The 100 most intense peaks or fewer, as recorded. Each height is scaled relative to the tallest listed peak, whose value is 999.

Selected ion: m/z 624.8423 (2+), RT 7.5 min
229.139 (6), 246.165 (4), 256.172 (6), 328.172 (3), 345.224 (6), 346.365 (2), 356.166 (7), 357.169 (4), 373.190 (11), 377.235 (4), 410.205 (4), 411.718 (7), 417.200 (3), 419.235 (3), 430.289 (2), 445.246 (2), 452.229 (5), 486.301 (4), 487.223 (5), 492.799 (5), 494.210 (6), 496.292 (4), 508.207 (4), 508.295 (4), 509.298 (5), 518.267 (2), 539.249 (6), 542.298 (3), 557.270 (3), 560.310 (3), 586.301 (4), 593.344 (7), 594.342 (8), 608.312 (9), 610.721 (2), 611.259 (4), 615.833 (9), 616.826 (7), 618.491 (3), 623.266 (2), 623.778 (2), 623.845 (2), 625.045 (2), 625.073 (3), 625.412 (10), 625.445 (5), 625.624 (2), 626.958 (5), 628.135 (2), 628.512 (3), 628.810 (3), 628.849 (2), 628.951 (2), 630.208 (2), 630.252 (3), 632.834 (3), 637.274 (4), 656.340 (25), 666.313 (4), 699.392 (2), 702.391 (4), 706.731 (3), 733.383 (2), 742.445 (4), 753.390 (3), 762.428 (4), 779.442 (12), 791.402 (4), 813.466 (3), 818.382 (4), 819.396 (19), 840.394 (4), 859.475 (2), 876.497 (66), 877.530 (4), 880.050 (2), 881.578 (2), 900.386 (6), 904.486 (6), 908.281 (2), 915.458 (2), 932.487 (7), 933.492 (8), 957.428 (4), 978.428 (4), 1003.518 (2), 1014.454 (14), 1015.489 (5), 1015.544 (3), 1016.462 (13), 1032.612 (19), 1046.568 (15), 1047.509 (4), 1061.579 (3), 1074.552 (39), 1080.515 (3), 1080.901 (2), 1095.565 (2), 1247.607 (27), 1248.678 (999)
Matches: {"SERPSVYLAAR": "99%"}
Modified residues: none | Chemical formula: C54H89N17O17 | Calculated mass: 1247.6622 Da | Precursor error: +6.3 ppm | Intensity explained: 79% | Backbone bonds with an ion: 9 of 10 | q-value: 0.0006 | Protein: Cylicin-2 (Cylc2, A0A571BEE2) | Location: 84-94 | Organism: Mus musculus
Marked peaks: 373.19 = b3, 410.21 = b7^2, 452.23 = b4-H2O, 508.30 = y9-NH3^2, 539.25 = b5-H2O, 557.27 = b5, 593.34 = y5, 615.83 = p-H2O^2, 656.34 = b6, 762.43 = y7-NH3, 779.44 = y7, 791.40 = a7, 819.40 = b7, 859.48 = y8-NH3, 876.50 = y8, 915.46 = b8-NH3, 932.49 = b8, 933.49 = b8 iso1, 1003.52 = b9, 1032.61 = y9, 1046.57 = a10, 1074.55 = b10, 1248.68 = p

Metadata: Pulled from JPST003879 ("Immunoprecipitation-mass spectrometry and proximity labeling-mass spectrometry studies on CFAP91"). This one is from Mus musculus. Conditions of this sample: method: nanoLC-MS/MS, timsTOF Pro. Protein cleavage by trypsin.